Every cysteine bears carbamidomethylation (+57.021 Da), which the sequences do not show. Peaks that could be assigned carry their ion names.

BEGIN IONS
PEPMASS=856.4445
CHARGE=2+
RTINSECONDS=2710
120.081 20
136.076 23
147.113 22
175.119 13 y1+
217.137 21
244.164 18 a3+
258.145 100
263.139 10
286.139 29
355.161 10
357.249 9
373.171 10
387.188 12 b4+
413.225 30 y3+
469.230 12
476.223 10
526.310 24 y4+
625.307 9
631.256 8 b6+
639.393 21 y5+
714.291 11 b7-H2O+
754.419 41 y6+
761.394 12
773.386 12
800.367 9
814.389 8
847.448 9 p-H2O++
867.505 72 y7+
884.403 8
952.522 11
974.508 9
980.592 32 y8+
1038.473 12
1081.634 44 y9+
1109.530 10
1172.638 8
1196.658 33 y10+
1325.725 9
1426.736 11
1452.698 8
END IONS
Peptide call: LGTDEDTIIDIITHR
Assignment confidence: confident, 98%
PTMs: none | Chemical formula: C73H122N20O27 | Monoisotopic mass: 1710.8788 Da | Error: -2.6 ppm | Source protein: Annexin A6 (ANXA6, P08133) | Position in protein: 379-393 | Protein's organism: Homo sapiens | Observed mass: 1710.874 Da

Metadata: Sample from Homo sapiens. Precursor fragmentation: HCD.